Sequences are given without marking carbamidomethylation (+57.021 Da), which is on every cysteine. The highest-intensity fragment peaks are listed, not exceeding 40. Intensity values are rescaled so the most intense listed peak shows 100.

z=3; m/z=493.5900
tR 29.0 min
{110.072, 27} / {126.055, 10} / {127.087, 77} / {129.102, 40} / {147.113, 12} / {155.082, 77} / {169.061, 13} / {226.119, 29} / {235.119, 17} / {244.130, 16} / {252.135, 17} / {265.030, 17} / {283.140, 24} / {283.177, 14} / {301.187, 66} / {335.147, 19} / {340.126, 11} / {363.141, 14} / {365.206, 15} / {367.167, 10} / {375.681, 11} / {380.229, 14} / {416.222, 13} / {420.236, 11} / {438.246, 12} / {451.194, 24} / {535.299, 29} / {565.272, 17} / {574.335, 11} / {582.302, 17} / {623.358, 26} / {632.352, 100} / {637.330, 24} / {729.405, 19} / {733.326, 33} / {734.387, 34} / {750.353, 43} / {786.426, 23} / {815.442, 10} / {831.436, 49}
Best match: [-17.0265]-QGGNKPQGPPPHPGK
Chance of being right: 99%
Modified residues: cyclisation to pyroglutamate on the N-terminus
Precursor mass error: +3.8 ppm
Backbone bonds with an ion: 10 of 14
Source protein: Basic salivary proline-rich protein 3 (PRB3, Q04118)
Location: 273-287
Species: Homo sapiens
Order not fixed by the main ion series: Q1-G2, G3-N4, K5-P6, P13-G14
Interpreted peaks: [(632.352, "y6"), (155.082, "int GP"), (127.087, "int GP-CO"), (301.187, "y3"), (750.353, "b8"), (129.102, "y1-H2O"), (733.326, "b8-NH3"), (226.119, "int PQ"), (535.299, "y5"), (110.072, "imm H"), (451.194, "b5-NH3"), (283.140, "b6++"), (786.426, "y8"), (729.405, "y7"), (565.272, "b6"), (252.135, "int GPP"), (235.119, "int PH"), (365.206, "y7++"), (283.177, "y3-H2O"), (169.061, "b2"), (438.246, "y4"), (147.113, "y1"), (420.236, "y4-H2O"), (375.681, "b8++"), (340.126, "b4"), (367.167, "b8-NH3++")]

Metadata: This one is from Homo sapiens. Conditions of this sample: material: stimulated saliva; extract: LysC and trypsin digest; method: nano-LC C18 reversed phase, Q Exactive HF, top12 DDA HCD. The experiment used HCD for fragmentation.